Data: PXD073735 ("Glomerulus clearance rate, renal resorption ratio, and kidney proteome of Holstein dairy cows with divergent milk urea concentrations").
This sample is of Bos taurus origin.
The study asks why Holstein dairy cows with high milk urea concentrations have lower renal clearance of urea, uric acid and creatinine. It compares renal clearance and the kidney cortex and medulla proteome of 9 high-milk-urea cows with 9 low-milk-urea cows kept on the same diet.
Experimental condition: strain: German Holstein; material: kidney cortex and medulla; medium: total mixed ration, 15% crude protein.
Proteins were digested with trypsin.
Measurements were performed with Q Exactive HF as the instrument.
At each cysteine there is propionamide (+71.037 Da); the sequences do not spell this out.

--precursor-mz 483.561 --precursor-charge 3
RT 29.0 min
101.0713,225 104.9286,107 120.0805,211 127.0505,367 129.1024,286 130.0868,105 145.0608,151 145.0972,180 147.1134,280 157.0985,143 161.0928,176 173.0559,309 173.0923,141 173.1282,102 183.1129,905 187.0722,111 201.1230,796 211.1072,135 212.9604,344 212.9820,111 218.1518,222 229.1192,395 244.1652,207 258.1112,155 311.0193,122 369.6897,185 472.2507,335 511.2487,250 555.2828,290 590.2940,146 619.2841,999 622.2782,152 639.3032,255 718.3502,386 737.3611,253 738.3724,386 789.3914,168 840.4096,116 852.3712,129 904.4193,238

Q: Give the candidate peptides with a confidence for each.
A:
1. GDLSTADAVM[Oxidation]NNPK (confidence 99%)

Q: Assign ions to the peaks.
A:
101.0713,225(unassigned) 104.9286,107(unassigned) 120.0805,211(unassigned) 127.0505,367(unassigned) 129.1024,286(y1-H2O) 130.0868,105(y1-NH3) 145.0608,151(a2) 145.0972,180(unassigned) 147.1134,280(y1) 157.0985,143(unassigned) 161.0928,176(unassigned) 173.0559,309(b2) 173.0923,141(unassigned) 173.1282,102(unassigned) 183.1129,905(unassigned) 187.0722,111(unassigned) 201.1230,796(unassigned) 211.1072,135(unassigned) 212.9604,344(unassigned) 212.9820,111(unassigned) 218.1518,222(unassigned) 229.1192,395(unassigned) 244.1652,207(y2) 258.1112,155(unassigned) 311.0193,122(unassigned) 369.6897,185(unassigned) 472.2507,335(y4) 511.2487,250(unassigned) 555.2828,290(unassigned) 590.2940,146(unassigned) 619.2841,999(y5) 622.2782,152(unassigned) 639.3032,255(unassigned) 718.3502,386(y6) 737.3611,253(unassigned) 738.3724,386(unassigned) 789.3914,168(y7) 840.4096,116(unassigned) 852.3712,129(unassigned) 904.4193,238(y8)

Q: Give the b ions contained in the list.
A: b2.

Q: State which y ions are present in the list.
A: y1, y2, y4, y5, y6, y7 and y8.

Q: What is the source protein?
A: Hemoglobin subunit beta (HBB, P02070), residues 45 to 58.